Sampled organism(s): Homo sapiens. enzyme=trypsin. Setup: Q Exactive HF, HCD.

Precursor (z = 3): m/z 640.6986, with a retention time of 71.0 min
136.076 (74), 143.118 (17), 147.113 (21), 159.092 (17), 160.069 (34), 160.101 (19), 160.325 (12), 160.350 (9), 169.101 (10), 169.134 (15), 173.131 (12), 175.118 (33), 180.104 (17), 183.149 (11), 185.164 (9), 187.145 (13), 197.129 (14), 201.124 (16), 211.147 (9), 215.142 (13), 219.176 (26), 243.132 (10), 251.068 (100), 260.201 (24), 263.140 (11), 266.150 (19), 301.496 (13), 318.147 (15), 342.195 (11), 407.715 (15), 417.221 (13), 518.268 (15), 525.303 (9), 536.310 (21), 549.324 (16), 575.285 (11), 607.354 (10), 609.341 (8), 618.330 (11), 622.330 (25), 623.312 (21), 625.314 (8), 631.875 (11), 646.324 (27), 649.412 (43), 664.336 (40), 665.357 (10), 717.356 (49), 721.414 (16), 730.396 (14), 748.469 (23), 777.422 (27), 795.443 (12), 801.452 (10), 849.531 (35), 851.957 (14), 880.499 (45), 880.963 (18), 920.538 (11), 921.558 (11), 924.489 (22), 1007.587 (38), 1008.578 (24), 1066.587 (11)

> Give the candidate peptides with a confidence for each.
(+57.02)-LM(+15.99)VTGAAPVSATVLTFLR
Match probability: 90%
Runners-up: nothing close

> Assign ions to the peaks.
143.12 [a1] | 175.12 [y1] | 318.15 [b2] | 417.22 [b3] | 518.27 [b4] | 536.31 [y4] | 575.29 [b5] | 618.33 [a6] | 646.32 [b6] | 649.41 [y5] | 717.36 [b7] | 748.47 [y6] | 849.53 [y7] | 920.54 [y8] | 1007.59 [y9]

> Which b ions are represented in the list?
b2, b3, b4, b5, b6 and b7.

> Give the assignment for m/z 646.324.
m/z 646.324 corresponds to b6, i.e. the first 6 residues (LMVTGA), charge 1+.

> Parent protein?
Long-chain-fatty-acid--CoA ligase 1 (ACSL1, P33121), residues 430 to 447.

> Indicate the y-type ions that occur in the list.
y1, y4, y5, y6, y7, y8 and y9.